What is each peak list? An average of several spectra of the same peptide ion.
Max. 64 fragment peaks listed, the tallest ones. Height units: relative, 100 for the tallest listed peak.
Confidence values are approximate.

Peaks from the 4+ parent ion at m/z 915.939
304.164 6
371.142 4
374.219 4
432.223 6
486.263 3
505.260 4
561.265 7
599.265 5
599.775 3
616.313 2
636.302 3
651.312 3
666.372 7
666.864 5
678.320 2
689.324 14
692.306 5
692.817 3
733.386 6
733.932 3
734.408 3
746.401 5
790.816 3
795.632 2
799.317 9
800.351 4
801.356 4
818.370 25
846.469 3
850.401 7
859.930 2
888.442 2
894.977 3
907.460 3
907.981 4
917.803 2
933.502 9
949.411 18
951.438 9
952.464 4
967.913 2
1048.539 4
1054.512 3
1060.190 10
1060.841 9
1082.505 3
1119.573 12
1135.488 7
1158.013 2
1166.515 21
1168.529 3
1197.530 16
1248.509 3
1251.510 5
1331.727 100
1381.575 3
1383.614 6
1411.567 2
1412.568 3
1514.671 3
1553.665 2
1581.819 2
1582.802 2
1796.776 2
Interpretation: RILFYTGVNHKIGEVHDGAATMDWMEQEQER
Est. probability: 0.90
Monoisotopic mass: 3659.7249 Da
Matched intensity: 27%
Bonds covered: 10 of 30
Protein match: Elongation factor G (fusA, P0A6M8)
Protein positions: 29-59
Organism: Escherichia coli
Peak identities: 304.164 is y2, 432.223 is y3, 561.265 is y4, 689.324 is y5, 800.351 is y6-18, 801.356 is y6-17, 818.370 is y6, 949.411 is y7, 1135.488 is y8, 1158.013 is y20-17^2+, 1166.515 is y20^2+, 1381.575 is y10, 1553.665 is y12

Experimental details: The biological material was derived from Escherichia coli. Fragmentation was carried out by HCD.